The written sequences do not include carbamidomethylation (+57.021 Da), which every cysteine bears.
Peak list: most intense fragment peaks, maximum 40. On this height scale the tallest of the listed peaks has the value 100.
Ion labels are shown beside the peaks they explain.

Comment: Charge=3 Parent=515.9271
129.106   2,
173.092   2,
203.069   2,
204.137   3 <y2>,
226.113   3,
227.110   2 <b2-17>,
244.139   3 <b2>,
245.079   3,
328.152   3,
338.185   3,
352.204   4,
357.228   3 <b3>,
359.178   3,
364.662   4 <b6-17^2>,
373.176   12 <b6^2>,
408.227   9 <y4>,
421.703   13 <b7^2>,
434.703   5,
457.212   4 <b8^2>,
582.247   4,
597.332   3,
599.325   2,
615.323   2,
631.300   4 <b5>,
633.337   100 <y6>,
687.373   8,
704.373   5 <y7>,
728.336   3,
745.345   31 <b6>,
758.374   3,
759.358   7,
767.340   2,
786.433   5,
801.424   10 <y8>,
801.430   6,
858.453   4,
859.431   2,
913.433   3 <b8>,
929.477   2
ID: SRLCNNPAPQFGGK
Match probability: 90%
Modified residues: only the fixed ones | Monoisotopic mass: 1544.7518 Da | Precursor mass error: +5.0 ppm | Share of listed intensity explained: 72% | Bonds covered: 8 of 13 | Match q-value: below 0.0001 | Precursor neutral mass: 1544.759 Da

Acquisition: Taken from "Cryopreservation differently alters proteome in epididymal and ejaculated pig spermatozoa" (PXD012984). The origin of the sample is Sus scrofa domesticus. Experimental condition: material: spermatozoa. The enzyme used for digestion was trypsin. Measurements were performed with TripleTOF 5600 as the instrument.